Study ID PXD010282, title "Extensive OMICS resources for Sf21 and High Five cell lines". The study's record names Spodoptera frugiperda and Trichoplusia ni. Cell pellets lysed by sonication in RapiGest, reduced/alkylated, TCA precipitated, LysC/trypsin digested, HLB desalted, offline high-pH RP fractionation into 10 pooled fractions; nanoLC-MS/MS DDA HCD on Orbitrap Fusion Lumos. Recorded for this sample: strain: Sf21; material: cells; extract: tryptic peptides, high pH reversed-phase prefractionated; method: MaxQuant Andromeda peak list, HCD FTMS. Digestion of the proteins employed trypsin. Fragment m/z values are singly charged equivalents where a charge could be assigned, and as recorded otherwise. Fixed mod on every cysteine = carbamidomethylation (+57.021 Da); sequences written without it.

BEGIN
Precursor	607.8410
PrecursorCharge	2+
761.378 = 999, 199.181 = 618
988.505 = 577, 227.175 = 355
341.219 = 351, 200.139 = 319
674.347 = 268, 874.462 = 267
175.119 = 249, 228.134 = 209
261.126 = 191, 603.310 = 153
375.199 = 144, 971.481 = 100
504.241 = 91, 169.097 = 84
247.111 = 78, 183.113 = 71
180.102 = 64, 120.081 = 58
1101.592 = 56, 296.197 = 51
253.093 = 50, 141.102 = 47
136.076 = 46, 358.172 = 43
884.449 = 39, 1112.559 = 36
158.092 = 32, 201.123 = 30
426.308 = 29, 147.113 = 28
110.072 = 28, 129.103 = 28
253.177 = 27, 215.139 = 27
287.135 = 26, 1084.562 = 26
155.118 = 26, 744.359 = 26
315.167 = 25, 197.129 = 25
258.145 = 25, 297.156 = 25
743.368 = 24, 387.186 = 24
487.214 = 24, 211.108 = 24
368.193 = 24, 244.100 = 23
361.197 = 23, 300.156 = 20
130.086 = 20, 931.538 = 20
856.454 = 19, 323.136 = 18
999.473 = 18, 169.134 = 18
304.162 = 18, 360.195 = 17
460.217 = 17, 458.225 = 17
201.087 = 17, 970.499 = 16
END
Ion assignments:
175.119 y(1)+
304.162 y(2)+
375.199 y(3)+
504.241 y(4)+
603.310 y(5)+
674.347 y(6)+
761.378 y(7)+
874.462 y(8)+
988.505 y(9)+
1101.592 y(10)+
227.175 b(2)+
341.219 b(3)+
158.092 y(1)-NH3+
287.135 y(2)-NH3+
358.172 y(3)-NH3+
487.214 y(4)-NH3+
743.368 y(7)-H2O+
744.359 y(7)-NH3+
856.454 y(8)-H2O+
970.499 y(9)-H2O+
971.481 y(9)-NH3+
1084.562 y(10)-NH3+
199.181 a(2)+
183.113 int(IS-H2O)
200.139 int(LN-CO)
201.087 int(EA)
201.123 int(IS)
228.134 int(LN)
258.145 int(SAV)
297.156 int(NIS-H2O)
300.156 int(AVE)
315.167 int(NIS)
387.186 int(SAVE)
ID: LLNISAVEAER
Confidence: confident
Molecular formula: C52H91N15O18
Monoisotopic mass: 1213.6667 Da
Mass error: +0.7 ppm
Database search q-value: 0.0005
Order taken from the database: none